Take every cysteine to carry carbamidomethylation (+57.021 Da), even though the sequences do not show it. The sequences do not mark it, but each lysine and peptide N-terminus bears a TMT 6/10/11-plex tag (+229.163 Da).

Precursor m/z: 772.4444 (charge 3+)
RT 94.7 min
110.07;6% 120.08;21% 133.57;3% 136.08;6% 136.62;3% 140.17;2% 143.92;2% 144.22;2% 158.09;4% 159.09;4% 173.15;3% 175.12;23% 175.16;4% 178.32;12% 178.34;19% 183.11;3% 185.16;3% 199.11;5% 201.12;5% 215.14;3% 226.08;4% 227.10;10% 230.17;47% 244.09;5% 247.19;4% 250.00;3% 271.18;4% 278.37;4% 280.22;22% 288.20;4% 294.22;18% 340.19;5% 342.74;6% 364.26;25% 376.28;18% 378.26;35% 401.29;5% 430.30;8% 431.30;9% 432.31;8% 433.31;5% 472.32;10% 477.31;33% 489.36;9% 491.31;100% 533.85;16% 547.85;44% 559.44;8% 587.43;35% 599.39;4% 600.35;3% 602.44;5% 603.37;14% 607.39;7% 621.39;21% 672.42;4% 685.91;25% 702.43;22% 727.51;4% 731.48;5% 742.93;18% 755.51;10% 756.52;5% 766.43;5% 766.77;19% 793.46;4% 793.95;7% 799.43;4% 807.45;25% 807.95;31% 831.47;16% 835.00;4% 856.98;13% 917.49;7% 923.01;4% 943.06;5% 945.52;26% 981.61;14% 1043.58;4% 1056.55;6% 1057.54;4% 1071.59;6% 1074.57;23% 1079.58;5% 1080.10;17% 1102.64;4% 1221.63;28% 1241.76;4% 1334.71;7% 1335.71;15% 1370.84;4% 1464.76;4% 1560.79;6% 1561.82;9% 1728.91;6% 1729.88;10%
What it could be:
#1 KPAPEIFENEVMALLR (firm)
Modified residues: only the fixed ones
Precursor mass error: -0.5 ppm
Explained intensity: 64%
Cleavages seen: 14 of 15
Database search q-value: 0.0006
Protein's organism: Homo sapiens
Measured neutral mass: 2314.311 Da
Order not shown by the fragments: P4-E5
Annotation: 120.08 -> immonium F; 158.09 -> y1-NH3; 175.12 -> y1; 199.11 -> internal PE-CO; 226.08 -> internal EN-H2O; 227.10 -> internal PE; 230.17 -> whole tag; 244.09 -> internal EN; 271.18 -> y2-NH3; 288.20 -> y2; 294.22 -> b1++; 340.19 -> internal PEI; 342.74 -> b2++; 378.26 -> b3++; 401.29 -> y3; 472.32 -> y4; 491.31 -> b5++; 547.85 -> b6++; 559.44 -> a1; 587.43 -> b1; 603.37 -> y5; 621.39 -> b7++; 685.91 -> b8++; 702.43 -> y6; 742.93 -> b9++; 766.43 -> p-H2O+++; 766.77 -> p-NH3+++; 807.45 -> b10++; 807.95 -> b10++ iso1; 831.47 -> y7; 856.98 -> b11++; 945.52 -> y8; 981.61 -> b5; 1056.55 -> y9-H2O; 1057.54 -> y9-NH3; 1074.57 -> y9; 1221.63 -> y10; 1241.76 -> b7; 1334.71 -> y11; 1560.79 -> y13; 1728.91 -> y15

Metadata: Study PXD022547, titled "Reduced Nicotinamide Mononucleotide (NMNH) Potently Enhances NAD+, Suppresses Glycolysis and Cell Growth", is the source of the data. Sample organism: Homo sapiens. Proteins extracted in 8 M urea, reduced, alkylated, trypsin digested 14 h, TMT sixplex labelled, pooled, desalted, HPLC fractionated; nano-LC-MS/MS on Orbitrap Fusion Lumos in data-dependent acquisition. Experimental condition: material: cultured cells. Protease used: trypsin. How were the spectra acquired? On Orbitrap Fusion Lumos, using HCD.